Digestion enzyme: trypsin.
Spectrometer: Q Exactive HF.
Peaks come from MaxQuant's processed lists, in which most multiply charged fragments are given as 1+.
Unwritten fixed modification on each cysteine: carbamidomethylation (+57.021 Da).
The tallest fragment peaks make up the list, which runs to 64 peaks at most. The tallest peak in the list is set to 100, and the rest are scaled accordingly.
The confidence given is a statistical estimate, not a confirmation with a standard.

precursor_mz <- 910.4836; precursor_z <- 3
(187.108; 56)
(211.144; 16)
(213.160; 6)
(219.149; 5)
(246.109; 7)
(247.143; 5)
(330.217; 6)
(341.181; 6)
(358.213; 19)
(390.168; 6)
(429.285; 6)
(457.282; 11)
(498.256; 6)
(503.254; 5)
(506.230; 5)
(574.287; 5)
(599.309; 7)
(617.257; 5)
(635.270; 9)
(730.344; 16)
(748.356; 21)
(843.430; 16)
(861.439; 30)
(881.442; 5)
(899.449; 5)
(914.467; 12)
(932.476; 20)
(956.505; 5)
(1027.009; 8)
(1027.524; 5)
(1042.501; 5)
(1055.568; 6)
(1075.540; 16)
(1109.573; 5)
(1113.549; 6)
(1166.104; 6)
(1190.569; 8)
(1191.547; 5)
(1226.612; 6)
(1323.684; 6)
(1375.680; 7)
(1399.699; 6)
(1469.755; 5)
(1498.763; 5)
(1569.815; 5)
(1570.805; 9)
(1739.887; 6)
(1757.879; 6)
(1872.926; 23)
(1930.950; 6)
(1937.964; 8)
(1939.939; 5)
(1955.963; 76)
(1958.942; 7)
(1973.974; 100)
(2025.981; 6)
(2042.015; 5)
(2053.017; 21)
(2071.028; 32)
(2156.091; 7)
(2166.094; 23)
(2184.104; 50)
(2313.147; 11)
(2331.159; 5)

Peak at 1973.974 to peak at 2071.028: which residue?
The match is proline (P): gap 97.054, residue mass 97.053.

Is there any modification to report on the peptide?
Affirmative: oxidation on M5 and methylation on E10.

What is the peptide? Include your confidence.
SGTIM(ox)ELLAE(me)DGKPVSVDTPLFVIAP [0.90]

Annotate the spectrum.
- y2, 187.11
- int(PL), 211.14
- int(VI), 213.16
- int(FV-CO), 219.15
- b3, 246.11
- int(FV), 247.14
- b4-H2O, 341.18
- int(PLF), 358.21
- int(IM(ox)E), 390.17
- int(PLFV), 457.28
- int(PVSVD), 498.26
- int(IM(ox)EL), 503.25
- b5, 506.23
- b6-H2O, 617.26
- b6, 635.27
- b7-H2O, 730.34
- b7, 748.36
- b8-H2O, 843.43
- b8, 861.44
- b9-H2O, 914.47
- b9, 932.48
- b20-H2O 2+, 1027.01
- b10, 1075.54
- b22 2+, 1166.10
- b11, 1190.57
- b13, 1375.68
- b17-H2O, 1739.89
- b18, 1872.93
- b19-H2O, 1955.96
- b19, 1973.97
- b20-H2O, 2053.02
- b20, 2071.03
- b21-H2O, 2166.09
- b21, 2184.10
- b22-H2O, 2313.15
- b22, 2331.16

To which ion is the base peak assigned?
m/z 1973.974 is assigned as b19, that is, the first 19 residues (SGTIMELLAEDGKPVSVDT), charge 1+.

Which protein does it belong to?
Biotin carboxyl carrier protein of acetyl-CoA carboxylase 2, chloroplastic (BCCP2, Q9LLC1), residues 230 to 255; it is shared, with other genes numbering 1.

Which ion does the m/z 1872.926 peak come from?
The identity of the m/z 1872.926 peak is b18: the first 18 residues (SGTIMELLAEDGKPVSVD), charge 1+.

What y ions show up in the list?
y2.